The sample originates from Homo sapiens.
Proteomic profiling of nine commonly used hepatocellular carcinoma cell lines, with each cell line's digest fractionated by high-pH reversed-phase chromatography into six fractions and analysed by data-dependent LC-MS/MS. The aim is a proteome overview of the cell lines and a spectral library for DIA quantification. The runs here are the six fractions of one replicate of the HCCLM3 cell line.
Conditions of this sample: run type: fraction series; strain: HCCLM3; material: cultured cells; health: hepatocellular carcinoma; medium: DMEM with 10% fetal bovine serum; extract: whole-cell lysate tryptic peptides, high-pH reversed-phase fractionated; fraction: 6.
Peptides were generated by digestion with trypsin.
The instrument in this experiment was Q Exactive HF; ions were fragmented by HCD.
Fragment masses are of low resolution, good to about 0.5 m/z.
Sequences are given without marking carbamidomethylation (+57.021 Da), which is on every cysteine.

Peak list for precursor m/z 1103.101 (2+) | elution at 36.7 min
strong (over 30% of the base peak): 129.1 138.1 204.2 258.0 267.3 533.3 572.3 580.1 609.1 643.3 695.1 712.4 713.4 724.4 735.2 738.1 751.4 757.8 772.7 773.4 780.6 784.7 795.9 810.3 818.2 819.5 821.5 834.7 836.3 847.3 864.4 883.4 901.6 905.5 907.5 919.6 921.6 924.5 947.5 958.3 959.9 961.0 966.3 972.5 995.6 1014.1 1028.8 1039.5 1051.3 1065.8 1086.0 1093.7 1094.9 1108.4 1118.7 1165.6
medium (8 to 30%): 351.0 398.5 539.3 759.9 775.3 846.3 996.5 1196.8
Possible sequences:
1) KSAVADKHELLSLASSNHLGK (prob. 0.90)
Modified residues: none
Formula: C95H161N29O31
Protein match: Eukaryotic translation initiation factor 3 subunit H (EIF3H, O15372)
Position in protein: 221-241
Taxon: Homo sapiens
Precursor neutral mass: 2204.187 Da
Stretches of unproven order: K1-S2, A3-D6, K7-E9, L10-L19, G20-K21
What each peak is: 204.2 y2 | 995.6 y19++ | 572.3 b6 | 966.3 b9 | 129.1 y1-H2O | 819.5 b8-H2O or b16++